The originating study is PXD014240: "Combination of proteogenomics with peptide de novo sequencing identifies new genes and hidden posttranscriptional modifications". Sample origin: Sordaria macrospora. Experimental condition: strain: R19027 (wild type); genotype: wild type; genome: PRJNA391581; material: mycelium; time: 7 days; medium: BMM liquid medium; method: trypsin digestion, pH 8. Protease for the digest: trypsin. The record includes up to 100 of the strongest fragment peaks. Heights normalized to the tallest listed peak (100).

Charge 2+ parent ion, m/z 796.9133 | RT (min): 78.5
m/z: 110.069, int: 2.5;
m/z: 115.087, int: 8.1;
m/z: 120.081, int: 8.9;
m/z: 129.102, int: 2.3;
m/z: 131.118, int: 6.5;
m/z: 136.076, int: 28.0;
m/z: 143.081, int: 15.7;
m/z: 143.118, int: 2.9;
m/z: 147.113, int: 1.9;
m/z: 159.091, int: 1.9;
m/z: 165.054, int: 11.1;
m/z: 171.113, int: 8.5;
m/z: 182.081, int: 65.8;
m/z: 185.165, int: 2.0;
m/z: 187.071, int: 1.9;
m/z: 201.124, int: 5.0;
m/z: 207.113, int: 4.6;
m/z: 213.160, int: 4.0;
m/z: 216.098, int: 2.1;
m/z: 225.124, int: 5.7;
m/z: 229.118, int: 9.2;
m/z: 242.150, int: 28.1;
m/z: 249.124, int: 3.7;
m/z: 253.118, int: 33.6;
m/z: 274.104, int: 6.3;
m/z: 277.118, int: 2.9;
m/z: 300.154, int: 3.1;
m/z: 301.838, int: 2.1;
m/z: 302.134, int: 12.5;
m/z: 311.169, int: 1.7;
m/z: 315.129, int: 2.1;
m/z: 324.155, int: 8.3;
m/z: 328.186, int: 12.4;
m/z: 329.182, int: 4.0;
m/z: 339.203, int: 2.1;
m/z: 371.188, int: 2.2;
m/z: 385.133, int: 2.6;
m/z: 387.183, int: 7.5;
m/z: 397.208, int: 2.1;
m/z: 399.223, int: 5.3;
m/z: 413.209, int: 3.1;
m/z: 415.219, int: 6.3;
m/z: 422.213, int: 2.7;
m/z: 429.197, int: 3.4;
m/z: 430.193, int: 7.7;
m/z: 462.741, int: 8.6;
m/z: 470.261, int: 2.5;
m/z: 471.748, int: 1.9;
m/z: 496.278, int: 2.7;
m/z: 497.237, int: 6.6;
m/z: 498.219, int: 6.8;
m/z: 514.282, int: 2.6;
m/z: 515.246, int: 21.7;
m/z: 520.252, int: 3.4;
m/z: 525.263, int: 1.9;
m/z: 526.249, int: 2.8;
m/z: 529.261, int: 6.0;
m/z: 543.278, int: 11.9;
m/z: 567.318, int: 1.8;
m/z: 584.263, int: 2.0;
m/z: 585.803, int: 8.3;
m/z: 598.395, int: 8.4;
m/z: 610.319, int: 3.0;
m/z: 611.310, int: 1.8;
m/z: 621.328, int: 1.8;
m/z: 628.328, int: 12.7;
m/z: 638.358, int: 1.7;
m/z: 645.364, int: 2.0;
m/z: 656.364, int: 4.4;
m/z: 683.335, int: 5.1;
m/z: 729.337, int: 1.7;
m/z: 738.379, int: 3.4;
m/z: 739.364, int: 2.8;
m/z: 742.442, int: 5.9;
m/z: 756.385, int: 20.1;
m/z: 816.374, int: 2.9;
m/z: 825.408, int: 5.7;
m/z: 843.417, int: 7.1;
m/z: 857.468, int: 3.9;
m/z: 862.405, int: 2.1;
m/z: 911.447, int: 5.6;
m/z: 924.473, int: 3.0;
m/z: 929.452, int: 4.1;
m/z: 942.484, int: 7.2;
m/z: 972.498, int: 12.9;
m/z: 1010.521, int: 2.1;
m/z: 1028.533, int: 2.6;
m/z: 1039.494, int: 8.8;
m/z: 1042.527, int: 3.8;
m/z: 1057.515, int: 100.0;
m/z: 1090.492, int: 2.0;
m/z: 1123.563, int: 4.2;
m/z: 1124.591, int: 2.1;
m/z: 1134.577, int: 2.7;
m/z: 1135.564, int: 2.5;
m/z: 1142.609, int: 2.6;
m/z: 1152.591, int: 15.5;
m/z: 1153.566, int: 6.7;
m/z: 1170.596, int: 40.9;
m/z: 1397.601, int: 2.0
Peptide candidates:
1. LQSGELQSVDLVAAY	secure
Modifications: none
Elemental formula: C70H113N17O25
Theoretical neutral mass: 1591.8094 Da
Error: +1.7 ppm
Share of listed intensity explained: 71%
Source protein: Amidase domain-containing protein (SMACR_07005, A0A8S8ZT19)
Residues: 96-110
Protein's organism: Sordaria macrospora
Observed mass: 1591.812 Da
Order not fixed by the main ion series: L1-Q2, G4-E5
Interpreted peaks:
m/z 182.081: y1
m/z 253.118: y2
m/z 324.155: y3
m/z 242.150: b2
m/z 329.182: b3
m/z 515.246: b5
m/z 628.328: b6
m/z 756.385: b7
m/z 843.417: b8
m/z 942.484: b9
m/z 1057.515: b10
m/z 1170.596: b11
m/z 225.124: b2-17
m/z 311.169: b3-18
m/z 497.237: b5-18
m/z 498.219: b5-17
m/z 610.319: b6-18
m/z 738.379: b7-18
m/z 739.364: b7-17
m/z 825.408: b8-18
m/z 924.473: b9-18
m/z 1152.591: b11-18
m/z 1153.566: b11-17
m/z 1142.609: a11
m/z 115.087: AA-28 internal
m/z 143.081: AA internal
m/z 143.118: VA-28 internal
m/z 171.113: VA internal
m/z 185.165: LV-28 internal
m/z 187.071: GE internal
m/z 201.124: DL-28 internal
m/z 213.160: LV internal
m/z 216.098: QS internal
m/z 229.118: DL internal
m/z 274.104: SGE internal
m/z 300.154: GEL internal
m/z 302.134: SVD internal
m/z 328.186: VDL internal
m/z 399.223: DLVA internal
m/z 415.219: SVDL internal
m/z 430.193: QSVD internal
m/z 136.076: Y immonium